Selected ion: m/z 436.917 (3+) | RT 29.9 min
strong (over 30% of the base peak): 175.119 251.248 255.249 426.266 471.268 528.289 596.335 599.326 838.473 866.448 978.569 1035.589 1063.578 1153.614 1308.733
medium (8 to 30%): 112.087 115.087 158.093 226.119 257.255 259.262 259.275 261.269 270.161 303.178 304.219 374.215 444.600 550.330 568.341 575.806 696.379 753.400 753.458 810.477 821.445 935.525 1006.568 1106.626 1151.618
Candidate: [TMT6plex]-GRPGPAGPSGAR
Reliability: probable, 90%
Competing matches: -
Calculated monoisotopic mass: 1307.7261 Da | Bonds covered: 4 of 11 | Organism: Cyprinodon variegatus
Assigned peaks: 175.119 y1 | 303.178 y3 | 866.448 y10 | 1006.568 b9 | 1063.578 b10 | 158.093 y1-NH3 | 426.266 b2-NH3 | 978.569 a9 | 1035.589 a10 | 1308.733 precursor | 226.119 int(GPA) | 112.087 imm R-NH3

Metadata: Taxon: Cyprinodon variegatus. For digestion, trypsin was used. Instrument used: LTQ Orbitrap Elite.